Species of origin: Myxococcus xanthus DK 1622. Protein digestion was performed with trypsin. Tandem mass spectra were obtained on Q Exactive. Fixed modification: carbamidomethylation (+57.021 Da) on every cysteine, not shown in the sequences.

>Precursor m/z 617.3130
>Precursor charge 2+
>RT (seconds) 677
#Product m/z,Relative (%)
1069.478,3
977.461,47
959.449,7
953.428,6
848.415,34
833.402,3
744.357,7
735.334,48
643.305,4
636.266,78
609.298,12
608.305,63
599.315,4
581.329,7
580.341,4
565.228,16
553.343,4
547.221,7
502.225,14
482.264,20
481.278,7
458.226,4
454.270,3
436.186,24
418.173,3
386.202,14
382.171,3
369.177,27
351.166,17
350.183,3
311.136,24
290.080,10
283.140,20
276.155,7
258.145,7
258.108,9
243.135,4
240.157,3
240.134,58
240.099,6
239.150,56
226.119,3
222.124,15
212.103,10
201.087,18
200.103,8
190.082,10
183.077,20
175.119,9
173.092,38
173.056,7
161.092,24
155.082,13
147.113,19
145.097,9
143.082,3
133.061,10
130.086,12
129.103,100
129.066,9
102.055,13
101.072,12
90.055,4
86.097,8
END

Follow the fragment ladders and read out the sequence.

Precursor neutral mass is 1232.611 Da (m/z 617.3130, charge state 2+).

Take water plus a proton (19.018) as the start and read the y series from the C-terminus:
y1 147.113: +128.095 = K
y2 276.155: +129.042 = E
y3 436.186: +160.031 = C(+57.02)
y4 565.228: +129.042 = E
y5 636.266: +71.038 = A
y6 735.334: +99.068 = V
y7 848.415: +113.081 = L/I
y8 977.461: +129.046 = E
From the final y ion to the whole peptide (MH+): 256.16 = a gap (could be K + Q, in either order)

The steps fix [gap 256.16]ELVAECEK, where a mass stands for residues that they leave open. I and L are not distinguished.

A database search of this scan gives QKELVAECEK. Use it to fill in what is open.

256.16: QK, 256.154 by calculation
Calculated mass 1232.607 Da; observed 1232.611 Da.

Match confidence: 0.99
Matched peaks:
129.103: y1-H2O
636.266: y5
608.305: parent-H2O++
240.134: b2-NH3
239.150: b2-H2O
735.334: y6
977.461: y8
173.092: internal AE-CO
848.415: y7
369.177: b3-NH3
436.186: y3
482.264: b4-NH3
183.077: internal AE-H2O
147.113: y1
201.087: internal AE
565.228: y4
386.202: b3
102.055: imm. E
130.086: y1-NH3
101.072: a1
290.080: internal EC
86.097: imm. L/I
581.329: b5-NH3
547.221: y4-H2O
959.449: y8-H2O
481.278: b4-H2O
258.145: y2-H2O
276.155: y2
580.341: b5-H2O
243.135: internal EL
418.173: y3-H2O